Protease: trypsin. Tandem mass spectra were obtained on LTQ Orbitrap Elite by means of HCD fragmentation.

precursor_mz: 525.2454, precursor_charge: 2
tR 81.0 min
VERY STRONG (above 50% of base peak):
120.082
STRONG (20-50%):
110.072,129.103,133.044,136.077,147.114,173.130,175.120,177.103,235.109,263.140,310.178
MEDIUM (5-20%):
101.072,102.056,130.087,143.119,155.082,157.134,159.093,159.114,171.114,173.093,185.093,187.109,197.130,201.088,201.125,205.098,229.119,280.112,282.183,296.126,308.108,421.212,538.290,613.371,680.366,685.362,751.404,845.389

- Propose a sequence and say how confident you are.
  * GFC[Carbamidomethyl]FVEYK - confident, 99%

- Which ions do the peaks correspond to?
  - 102.06: imm E
- 120.08: imm F
- 129.10: y1-H2O
- 130.09: y1-NH3
- 133.04: imm C(cam)
- 136.08: imm Y
- 147.11: y1
- 177.10: a2
- 201.13: internal VE-CO
- 205.10: b2
- 229.12: internal VE
- 280.11: internal FC[Carbamidomethyl]-CO
- 308.11: internal FC[Carbamidomethyl]
- 310.18: y2
- 421.21: y3-H2O
- 538.29: y4
- 685.36: y5
- 845.39: y6

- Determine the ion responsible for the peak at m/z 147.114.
  The peak at m/z 147.114 comes from y1, that is, the last residue (K), charge 1+.

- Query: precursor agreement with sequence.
  The calculated m/z comes out at 525.2417, for an error of +7.1 ppm.

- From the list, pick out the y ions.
  y1, y2, y4, y5 and y6.